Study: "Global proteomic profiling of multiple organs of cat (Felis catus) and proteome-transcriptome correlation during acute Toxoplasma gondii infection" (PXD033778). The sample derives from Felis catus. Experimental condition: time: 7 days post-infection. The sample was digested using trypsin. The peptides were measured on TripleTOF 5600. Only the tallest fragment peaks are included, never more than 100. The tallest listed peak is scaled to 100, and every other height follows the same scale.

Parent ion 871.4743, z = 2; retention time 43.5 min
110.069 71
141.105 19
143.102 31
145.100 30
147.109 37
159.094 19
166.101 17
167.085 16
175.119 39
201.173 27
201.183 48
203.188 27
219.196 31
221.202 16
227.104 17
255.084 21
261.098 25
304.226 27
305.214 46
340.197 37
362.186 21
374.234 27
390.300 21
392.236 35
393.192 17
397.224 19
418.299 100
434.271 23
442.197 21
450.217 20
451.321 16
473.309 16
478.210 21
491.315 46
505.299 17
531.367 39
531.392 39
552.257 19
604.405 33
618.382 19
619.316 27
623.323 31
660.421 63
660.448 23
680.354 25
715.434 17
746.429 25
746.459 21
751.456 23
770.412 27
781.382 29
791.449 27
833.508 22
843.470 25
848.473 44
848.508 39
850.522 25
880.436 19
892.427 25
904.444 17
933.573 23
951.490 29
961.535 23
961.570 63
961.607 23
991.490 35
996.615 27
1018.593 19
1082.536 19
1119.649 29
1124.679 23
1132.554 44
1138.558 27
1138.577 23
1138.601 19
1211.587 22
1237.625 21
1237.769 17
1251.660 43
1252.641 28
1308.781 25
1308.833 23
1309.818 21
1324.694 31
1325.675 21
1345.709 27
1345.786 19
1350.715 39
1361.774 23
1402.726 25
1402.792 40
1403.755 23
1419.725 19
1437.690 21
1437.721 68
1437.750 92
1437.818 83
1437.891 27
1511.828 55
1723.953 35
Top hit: [+304.2054]-SVLFVC[+57.0215]LGNIC[+57.0215]R
Estimated probability: 0.90
Monoisotopic mass: 1740.9322 Da; Precursor mass error: +1.1 ppm; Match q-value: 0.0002; Neutral mass: 1740.934 Da; Residues whose order the peaks leave open: C6-C11
Matched peaks: y(1) = 175.119, tag ion = 305.214, b(2)-H2O = 473.309, b(2) = 491.315, b(3) = 604.405, b(4) = 751.456, b(5) = 850.522, y(7) = 892.427, y(8) = 991.490, y(9) = 1138.558, y(10) = 1251.660, y(11) = 1350.715